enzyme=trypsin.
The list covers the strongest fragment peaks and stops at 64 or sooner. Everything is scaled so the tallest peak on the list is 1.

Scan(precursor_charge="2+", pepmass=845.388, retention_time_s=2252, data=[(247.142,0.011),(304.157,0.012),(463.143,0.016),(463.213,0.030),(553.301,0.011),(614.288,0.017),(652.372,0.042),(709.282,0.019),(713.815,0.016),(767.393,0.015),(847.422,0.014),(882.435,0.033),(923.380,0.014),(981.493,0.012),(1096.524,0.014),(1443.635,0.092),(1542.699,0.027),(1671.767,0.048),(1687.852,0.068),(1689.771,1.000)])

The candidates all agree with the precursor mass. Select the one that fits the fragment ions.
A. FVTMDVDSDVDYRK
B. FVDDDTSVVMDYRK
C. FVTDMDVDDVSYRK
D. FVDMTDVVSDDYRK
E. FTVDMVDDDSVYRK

Option C.

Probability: 0.99
Annotated peaks: 553.301 [y4], 652.372 [y5], 767.393 [y6], 882.435 [y7], 981.493 [y8], 1096.524 [y9], 614.288 [y10^2], 1443.635 [y12], 1542.699 [y13], 247.142 [b2], 463.213 [b4], 709.282 [b6], 923.380 [b8], 713.815 [y12-NH3^2], 1689.771 [precursor], 463.143 [int. TDMD]